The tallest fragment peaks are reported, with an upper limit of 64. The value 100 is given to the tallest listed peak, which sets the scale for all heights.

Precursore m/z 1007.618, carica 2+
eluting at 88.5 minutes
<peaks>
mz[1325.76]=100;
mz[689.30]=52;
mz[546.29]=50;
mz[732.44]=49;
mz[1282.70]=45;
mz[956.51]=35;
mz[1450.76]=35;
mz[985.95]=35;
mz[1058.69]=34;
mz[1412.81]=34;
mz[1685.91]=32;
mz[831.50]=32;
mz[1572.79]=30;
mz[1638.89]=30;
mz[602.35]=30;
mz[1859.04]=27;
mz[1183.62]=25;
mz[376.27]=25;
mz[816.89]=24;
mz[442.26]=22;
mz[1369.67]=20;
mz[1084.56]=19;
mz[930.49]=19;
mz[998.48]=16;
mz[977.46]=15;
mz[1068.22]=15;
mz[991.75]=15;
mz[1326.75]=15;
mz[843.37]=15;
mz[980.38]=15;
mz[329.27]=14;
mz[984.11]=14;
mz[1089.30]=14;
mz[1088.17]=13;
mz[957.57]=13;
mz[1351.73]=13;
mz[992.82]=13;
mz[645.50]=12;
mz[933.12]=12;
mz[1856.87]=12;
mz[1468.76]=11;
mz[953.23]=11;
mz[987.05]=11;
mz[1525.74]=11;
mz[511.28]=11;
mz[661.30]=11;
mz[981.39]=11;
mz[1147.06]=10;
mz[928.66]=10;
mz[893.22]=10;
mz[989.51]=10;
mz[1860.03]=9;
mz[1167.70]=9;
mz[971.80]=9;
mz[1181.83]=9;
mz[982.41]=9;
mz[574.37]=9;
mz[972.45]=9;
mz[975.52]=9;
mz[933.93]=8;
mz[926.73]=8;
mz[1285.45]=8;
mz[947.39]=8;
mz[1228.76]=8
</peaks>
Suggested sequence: (+229.16)-VLC(+57.02)SPGIQVVSVGIK(+229.16), 0.99
PTMs: a TMT 6/10/11-plex tag on the N-terminus, carbamidomethylation on C3 and a TMT 6/10/11-plex tag on K15; Calculated monoisotopic mass: 2013.2062 Da; Share of listed intensity explained: 68%; Bond coverage: 14 of 14; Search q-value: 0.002; From protein: Collagen alpha-1(VI) chain (COL6A1, P12109); Location: 743-757; Taxon: Homo sapiens; Peptide ends: one end was not made by the enzyme; Residues the ladder does not order: none
Labelled peaks: 329.27 (b1); 376.27 (y1); 442.26 (b2); 546.29 (y3); 574.37 (a3); 602.35 (b3); 645.50 (y4); 661.30 (a4); 689.30 (b4); 732.44 (y5); 831.50 (y6); 843.37 (b6); 930.49 (y7); 956.51 (b7); 957.57 (b7 iso1); 998.48 (prec-H2O++); 1058.69 (y8); 1084.56 (b8); 1183.62 (b9); 1228.76 (y10); 1282.70 (b10); 1325.76 (y11); 1326.75 (y11 iso1); 1351.73 (b11-H2O); 1369.67 (b11); 1412.81 (y12); 1450.76 (b12-H2O); 1468.76 (b12); 1525.74 (b13); 1572.79 (y13); 1638.89 (b14); 1685.91 (y14)

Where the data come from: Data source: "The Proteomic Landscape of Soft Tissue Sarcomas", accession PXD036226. Organism: Homo sapiens. Recorded for this sample: material: formalin-fixed paraffin-embedded tumour tissue; clinical group: soft tissue sarcoma; mixed: 10 sarcoma patient samples plus pooled reference; fraction: high-pH fraction 05. Digestion of the proteins employed trypsin. Instrument: Orbitrap Fusion Lumos; fragmentation: CID. Expect fragment mass errors of up to 0.5 m/z.